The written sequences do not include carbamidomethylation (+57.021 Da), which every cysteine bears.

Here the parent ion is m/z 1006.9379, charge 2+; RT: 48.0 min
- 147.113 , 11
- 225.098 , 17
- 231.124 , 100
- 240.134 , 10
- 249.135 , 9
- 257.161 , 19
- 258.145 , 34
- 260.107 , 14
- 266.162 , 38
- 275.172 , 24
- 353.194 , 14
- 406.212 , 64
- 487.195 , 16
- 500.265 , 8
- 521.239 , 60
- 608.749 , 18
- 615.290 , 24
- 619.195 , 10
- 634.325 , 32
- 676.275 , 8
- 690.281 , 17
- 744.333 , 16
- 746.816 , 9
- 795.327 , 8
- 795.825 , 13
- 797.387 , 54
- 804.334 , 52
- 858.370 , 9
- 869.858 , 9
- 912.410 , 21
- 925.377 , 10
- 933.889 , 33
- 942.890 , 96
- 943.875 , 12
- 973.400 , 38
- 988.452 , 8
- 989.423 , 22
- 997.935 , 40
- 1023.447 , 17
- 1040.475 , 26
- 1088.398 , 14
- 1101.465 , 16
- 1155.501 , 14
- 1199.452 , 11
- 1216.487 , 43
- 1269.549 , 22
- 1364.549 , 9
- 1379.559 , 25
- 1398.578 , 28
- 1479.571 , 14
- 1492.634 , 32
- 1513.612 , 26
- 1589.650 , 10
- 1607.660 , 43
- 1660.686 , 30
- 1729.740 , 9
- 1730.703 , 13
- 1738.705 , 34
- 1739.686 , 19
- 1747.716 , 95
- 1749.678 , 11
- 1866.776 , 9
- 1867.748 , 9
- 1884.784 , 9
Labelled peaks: y1 +K (147.113); y2 +Q (275.172); y3 +M (406.212); y4 +D (521.239); y5 +L (634.325); y6 +Y (797.387); y7 +D (912.410); y8 +Q (1040.475); y9 +D (1155.501); y10 +N (1269.549); y11 +E (1398.578); y12 +D (1513.612); y13 +F (1660.686); y14 +S (1747.716); y15 +H (1884.784); y15++ (942.890); b2 +KH (266.162); b3 +S (353.194); b4 +F (500.265); b5 +D (615.290); b6 +E (744.333); b7 +N (858.370); b8 +D (973.400); b9 +Q (1101.465); b10 +D (1216.487); b10++ (608.749); b11 +Y (1379.559); b11++ (690.281); b12 +L (1492.634); b12++ (746.816); b13 +D (1607.660); b13++ (804.334); b14 +M (1738.705); b14++ (869.858); b15 +Q (1866.776); b15++ (933.889); y2-H2O (257.161); y2-NH3 (258.145); y8-NH3 (1023.447); y14-NH3 (1730.703); y15-NH3 (1867.748); b2-NH3 (249.135); b10-NH3 (1199.452); b13-H2O (1589.650); b13-H2O++ (795.327); b13-NH3++ (795.825); b15-NH3++ (925.377); parent-H2O++ (997.935); int(HS) (225.098); int(MQ) (260.107); int(HSFD) (487.195)
What it could be:
1. KHSFDENDQDYLDMQK (high)
PTMs: none
Elemental formula: C85H125N23O32S
Monoisotopic mass: 2011.8582 Da
Precursor mass error: +1.5 ppm
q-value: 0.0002
Protein: Putative polysaccharide biosynthesis protein (PBR_1868, D8DUW5)
Protein positions: 128-143

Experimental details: The sample analysed here came from Segatella baroniae B14. The sample: strain: B14; material: cells; medium: M2-B. The peptides result from digestion with trypsin. MS2 spectra: HCD, acquired on Q Exactive HF.